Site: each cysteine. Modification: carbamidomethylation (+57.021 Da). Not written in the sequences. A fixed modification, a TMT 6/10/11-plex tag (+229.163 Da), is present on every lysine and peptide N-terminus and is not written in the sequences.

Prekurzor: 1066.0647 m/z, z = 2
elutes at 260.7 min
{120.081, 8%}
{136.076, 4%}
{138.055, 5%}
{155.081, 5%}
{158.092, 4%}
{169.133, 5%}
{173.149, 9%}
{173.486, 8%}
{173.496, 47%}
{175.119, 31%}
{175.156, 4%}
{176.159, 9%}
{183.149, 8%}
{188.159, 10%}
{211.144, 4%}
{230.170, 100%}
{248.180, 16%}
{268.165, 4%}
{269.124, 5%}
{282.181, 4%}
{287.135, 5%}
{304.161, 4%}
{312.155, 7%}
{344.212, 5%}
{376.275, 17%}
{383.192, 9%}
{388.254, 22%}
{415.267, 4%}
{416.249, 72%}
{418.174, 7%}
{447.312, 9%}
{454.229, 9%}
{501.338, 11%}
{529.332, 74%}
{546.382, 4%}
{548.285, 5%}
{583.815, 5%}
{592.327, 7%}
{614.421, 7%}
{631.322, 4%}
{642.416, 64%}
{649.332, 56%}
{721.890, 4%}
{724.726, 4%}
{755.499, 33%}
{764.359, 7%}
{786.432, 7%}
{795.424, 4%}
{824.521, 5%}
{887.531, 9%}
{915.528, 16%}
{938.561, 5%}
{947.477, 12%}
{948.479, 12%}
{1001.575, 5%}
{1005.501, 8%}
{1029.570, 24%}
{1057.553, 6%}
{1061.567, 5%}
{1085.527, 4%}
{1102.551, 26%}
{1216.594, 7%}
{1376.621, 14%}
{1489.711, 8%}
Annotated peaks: 175.12: y1 | 304.16: y2 | 548.29: y4 | 649.33: y5 | 764.36: y6 | 948.48: y8 | 1005.50: y9 | 1102.55: y10 | 1216.59: y11 | 1376.62: y12 | 1489.71: y13 | 416.25: b1 | 529.33: b2 | 642.42: b3 | 755.50: b4 | 915.53: b5 | 1029.57: b6 | 158.09: y1-NH3 | 287.14: y2-NH3 | 418.17: y3-NH3 | 631.32: y5-H2O | 1085.53: y10-NH3 | 388.25: a1 | 501.34: a2 | 614.42: a3 | 887.53: a5 | 1001.58: a6 | 1057.55: p-NH3++ | 155.08: int PG | 268.17: int PGL | 269.12: int NPG | 454.23: int PGLAD | 230.17: cleaved tag
Best candidate: WLLLCNPGLADTIMER
Chance of being right: 99%
Also possible: n/a
Modifications: only the fixed ones
Formula: C92[13C]4H156N23[15N]O26S2
Explained intensity: 72%
Backbone bonds with an ion: 13 of 15
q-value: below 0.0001
Observed mass: 2130.115 Da
Residues the ladder does not order: L9-A10, I13-M14

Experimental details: Sampled organism(s): Sus scrofa domesticus. The sample: strain: Large White; material: myocardial tissue. The protease used was trypsin. Acquisition details: instrument Orbitrap Fusion, fragmentation HCD.